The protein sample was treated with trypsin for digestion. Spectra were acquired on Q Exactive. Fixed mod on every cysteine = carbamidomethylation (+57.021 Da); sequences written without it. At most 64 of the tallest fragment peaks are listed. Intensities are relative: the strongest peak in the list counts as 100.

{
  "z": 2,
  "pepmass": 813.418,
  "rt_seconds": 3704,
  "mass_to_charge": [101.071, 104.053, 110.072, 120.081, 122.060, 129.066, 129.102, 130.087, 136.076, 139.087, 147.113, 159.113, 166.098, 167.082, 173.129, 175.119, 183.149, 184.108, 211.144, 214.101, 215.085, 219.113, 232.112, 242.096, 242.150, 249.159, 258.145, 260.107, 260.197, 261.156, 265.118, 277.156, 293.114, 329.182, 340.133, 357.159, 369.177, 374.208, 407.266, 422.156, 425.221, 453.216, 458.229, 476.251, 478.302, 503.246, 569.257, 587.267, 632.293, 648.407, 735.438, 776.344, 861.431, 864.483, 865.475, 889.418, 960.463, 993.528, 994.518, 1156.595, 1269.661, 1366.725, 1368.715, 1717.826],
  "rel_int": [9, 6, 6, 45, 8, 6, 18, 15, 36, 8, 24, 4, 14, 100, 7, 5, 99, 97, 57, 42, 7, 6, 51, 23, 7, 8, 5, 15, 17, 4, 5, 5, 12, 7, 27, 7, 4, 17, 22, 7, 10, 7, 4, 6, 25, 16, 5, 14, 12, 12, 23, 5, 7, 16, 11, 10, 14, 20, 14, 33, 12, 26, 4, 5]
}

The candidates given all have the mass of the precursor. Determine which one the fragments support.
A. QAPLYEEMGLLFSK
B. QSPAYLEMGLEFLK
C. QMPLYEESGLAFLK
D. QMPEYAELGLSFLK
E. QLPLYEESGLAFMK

Answer: C (QMPLYEESGLAFLK).

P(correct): 99%
What each peak is:
m/z 183.15: internal-PL-CO
m/z 211.14: internal-PL
m/z 232.11: a2+
m/z 120.08: imm. F
m/z 136.08: imm. Y
m/z 1156.60: y10+
m/z 340.13: b3-NH3+
m/z 1366.73: y12+
m/z 478.30: y4+
m/z 147.11: y1+
m/z 735.44: y7+
m/z 242.10: b2-H2O+
m/z 407.27: y3+
m/z 993.53: y9+
m/z 129.10: y1-H2O+
m/z 260.20: y2+
m/z 374.21: internal-PLY
m/z 864.48: y8+
m/z 503.25: internal-PLYE
m/z 260.11: b2+
m/z 130.09: y1-NH3+
m/z 293.11: internal-YE
m/z 632.29: internal-PLYEE
m/z 648.41: y6+
m/z 101.07: a1+
m/z 249.16: internal-LY-CO
m/z 357.16: b3+
m/z 242.15: internal-GLA
m/z 422.16: internal-YEE
m/z 453.22: b4-NH3+
m/z 329.18: internal-SGLA
m/z 104.05: imm. M
m/z 219.11: internal-AF
m/z 258.15: internal-SGL
m/z 277.16: internal-LY
m/z 265.12: internal-YE-CO